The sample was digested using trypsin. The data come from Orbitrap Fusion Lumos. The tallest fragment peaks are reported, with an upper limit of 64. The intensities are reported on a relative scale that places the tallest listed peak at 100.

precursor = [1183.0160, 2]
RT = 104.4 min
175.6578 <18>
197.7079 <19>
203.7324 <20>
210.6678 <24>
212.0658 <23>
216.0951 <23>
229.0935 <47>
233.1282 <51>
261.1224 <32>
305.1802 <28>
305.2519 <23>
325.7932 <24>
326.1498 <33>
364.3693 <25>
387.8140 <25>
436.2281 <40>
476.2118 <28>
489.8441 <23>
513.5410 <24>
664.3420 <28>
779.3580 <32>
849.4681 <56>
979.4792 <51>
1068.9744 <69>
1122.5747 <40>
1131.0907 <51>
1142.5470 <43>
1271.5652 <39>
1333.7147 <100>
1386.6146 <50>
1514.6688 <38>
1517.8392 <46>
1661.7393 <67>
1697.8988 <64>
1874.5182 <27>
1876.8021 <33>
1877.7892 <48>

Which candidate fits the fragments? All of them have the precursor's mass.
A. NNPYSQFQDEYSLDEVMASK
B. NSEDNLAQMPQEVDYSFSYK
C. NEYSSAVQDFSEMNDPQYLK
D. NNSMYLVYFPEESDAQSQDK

Answer: A
Count of matched b and y ions: 14 for A, 0 for B, 0 for C and 2 for D.

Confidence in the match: confident
Peaks accounted for: b2-NH3 (212.0658) | b2 (229.0935) | int. PY-CO (233.1282) | int. PY (261.1224) | y3 (305.1802) | b3 (326.1498) | y4 (436.2281) | int. PYSQ (476.2118) | y6 (664.3420) | y7 (779.3580) | y9 (979.4792) | y18++ (1068.9744) | y10 (1142.5470) | y11 (1271.5652) | y12 (1386.6146) | y13 (1514.6688) | y14 (1661.7393) | y16 (1876.8021)